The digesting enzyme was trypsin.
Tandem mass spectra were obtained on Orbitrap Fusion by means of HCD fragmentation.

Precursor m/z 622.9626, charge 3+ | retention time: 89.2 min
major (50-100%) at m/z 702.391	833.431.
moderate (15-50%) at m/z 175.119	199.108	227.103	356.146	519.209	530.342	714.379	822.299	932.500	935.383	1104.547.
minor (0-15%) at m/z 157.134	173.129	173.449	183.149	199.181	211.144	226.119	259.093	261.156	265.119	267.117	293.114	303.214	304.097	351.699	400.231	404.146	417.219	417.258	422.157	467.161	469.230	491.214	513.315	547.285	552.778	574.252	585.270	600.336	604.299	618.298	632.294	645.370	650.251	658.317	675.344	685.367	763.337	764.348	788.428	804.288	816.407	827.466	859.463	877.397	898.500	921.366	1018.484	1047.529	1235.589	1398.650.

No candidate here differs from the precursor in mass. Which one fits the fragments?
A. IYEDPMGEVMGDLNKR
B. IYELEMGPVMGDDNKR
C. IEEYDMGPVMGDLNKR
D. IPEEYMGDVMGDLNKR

D
Series b and y, matched ions: 12 for A, 4 for B, 12 for C and 23 for D.

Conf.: 0.99
Identified fragments:
* 175.119 = y1
* 183.149 = a2
* 199.108 = int PE-28
* 211.144 = b2
* 227.103 = int PE
* 259.093 = int EE
* 265.119 = int EY-28
* 293.114 = int EY
* 303.214 = y2
* 304.097 = int MGD
* 351.699 = y6^2
* 356.146 = int PEE
* 400.231 = y3-17
* 404.146 = int EEY-18
* 417.219 = y7^2
* 417.258 = y3
* 422.157 = int EEY
* 467.161 = int YMGD
* 469.230 = b4
* 513.315 = y4-17
* 519.209 = int PEEY
* 530.342 = y4
* 552.778 = y10^2
* 585.270 = y15^3
* 604.299 = a5
* 618.298 = y11^2
* 632.294 = b5
* 645.370 = y5
* 650.251 = int PEEYM
* 685.367 = y6-17
* 702.391 = y6
* 763.337 = b6
* 764.348 = y13^2
* 816.407 = y7-17
* 833.431 = y7
* 877.397 = y15^2
* 932.500 = y8
* 935.383 = b8
* 1047.529 = y9
* 1104.547 = y10
* 1235.589 = y11
* 1398.650 = y12